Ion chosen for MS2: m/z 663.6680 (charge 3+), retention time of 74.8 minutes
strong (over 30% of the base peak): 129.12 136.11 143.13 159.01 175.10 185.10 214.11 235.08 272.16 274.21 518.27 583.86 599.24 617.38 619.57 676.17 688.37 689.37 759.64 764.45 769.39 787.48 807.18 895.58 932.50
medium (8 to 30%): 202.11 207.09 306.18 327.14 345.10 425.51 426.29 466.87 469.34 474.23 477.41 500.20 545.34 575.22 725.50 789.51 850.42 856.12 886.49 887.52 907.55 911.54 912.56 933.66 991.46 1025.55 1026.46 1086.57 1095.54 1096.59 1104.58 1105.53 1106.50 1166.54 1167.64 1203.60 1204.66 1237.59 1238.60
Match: AAAYYVLAAYYSHLEGAR (99%)
PTMs: none | Molecular formula: C93H133N23O26 | Precursor error: +1.5 ppm | Backbone bonds with an ion: 12 of 17 | Protein's organism: Mus musculus | Measured neutral mass: 1987.982 Da | Order taken from the database: S12-H13, L14-A17
Ion assignments:
| m/z | ion |
|---|---|
| 136.11 | immonium Y |
| 143.13 | b2 |
| 175.10 | y1 |
| 214.11 | b3 |
| 466.87 | y8++ |
| 545.34 | y5 |
| 583.86 | y10++ |
| 619.57 | y11++ |
| 676.17 | y12++ |
| 725.50 | y13++ |
| 769.39 | y7 |
| 807.18 | y14++ |
| 932.50 | y8 |
| 933.66 | y8 isotope |
| 1095.54 | y9 |
| 1096.59 | y9 isotope |
| 1166.54 | y10 |
| 1167.64 | y10 isotope |
| 1237.59 | y11 |
| 1238.60 | y11 isotope |

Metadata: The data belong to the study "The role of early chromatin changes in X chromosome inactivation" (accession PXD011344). Material from Mus musculus was analysed. Sample details: strain: TX1072 female embryonic stem cell line or derived clone; material: embryonic stem cell nuclear extract; extract: anti-FLAG immunoprecipitation, on-bead digest. The peptides result from digestion with trypsin. Peptides were fragmented with HCD and the spectra were recorded on Orbitrap Fusion. Expect fragment mass errors of up to 0.5 m/z.